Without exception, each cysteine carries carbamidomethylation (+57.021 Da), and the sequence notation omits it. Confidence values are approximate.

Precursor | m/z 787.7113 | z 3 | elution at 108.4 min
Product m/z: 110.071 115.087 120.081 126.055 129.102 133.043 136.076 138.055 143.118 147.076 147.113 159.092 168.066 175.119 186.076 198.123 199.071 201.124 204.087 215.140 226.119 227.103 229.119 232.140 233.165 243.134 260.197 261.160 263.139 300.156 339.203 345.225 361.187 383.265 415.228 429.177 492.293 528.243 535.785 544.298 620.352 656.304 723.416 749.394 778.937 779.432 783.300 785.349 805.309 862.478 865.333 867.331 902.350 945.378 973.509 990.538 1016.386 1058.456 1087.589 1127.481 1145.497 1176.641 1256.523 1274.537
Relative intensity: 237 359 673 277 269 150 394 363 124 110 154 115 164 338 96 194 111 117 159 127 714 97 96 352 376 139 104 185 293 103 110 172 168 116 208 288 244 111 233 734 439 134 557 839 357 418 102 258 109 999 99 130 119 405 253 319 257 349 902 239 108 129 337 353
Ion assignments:
  175.119 y1 +R
  232.140 y2 +G
  345.225 y3 +L
  492.293 y4 +F
  620.352 y5 +Q
  749.394 y6 +E
  862.478 y7 +L
  990.538 y8 +Q
  1087.589 y9 +P
  544.298 y9^2
  261.160 b2 +FL
  656.304 b5 +EEH
  785.349 b6 +E
  945.378 b7 +C
  1058.456 b8 +L
  1145.497 b9 +S
  1274.537 b10 +E
  973.509 y8-17
  535.785 y9-17^2
  1127.481 b9-18
  1256.523 b10-18
  233.165 a2
  198.123 int(PQ-28)
  201.124 int(LS)
  215.140 int(LE-28)
  226.119 int(PQ)
  227.103 int(EP)
  243.134 int(LE)
  339.203 int(PQL)
  110.071 immonium H
  120.081 immonium F
  133.043 immonium C(cam)
Peptide: FLEEHECLSEPQLEQFLGR (prob. 0.99)
Modified residues: only the fixed ones; Chemical formula: C104H157N27O34S; Theoretical neutral mass: 2360.1107 Da; Matched intensity: 63%; Bonds covered: 15 of 18; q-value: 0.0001; Protein: Potassium channel subfamily K member 1 (KCNK1, Q0P5A0); Precursor neutral mass: 2360.112 Da

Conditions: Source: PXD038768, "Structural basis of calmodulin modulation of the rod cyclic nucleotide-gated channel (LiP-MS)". The sample was taken from Bos taurus. The sample was digested using trypsin. Fragmentation was carried out by HCD, with Orbitrap Exploris 480 as the instrument.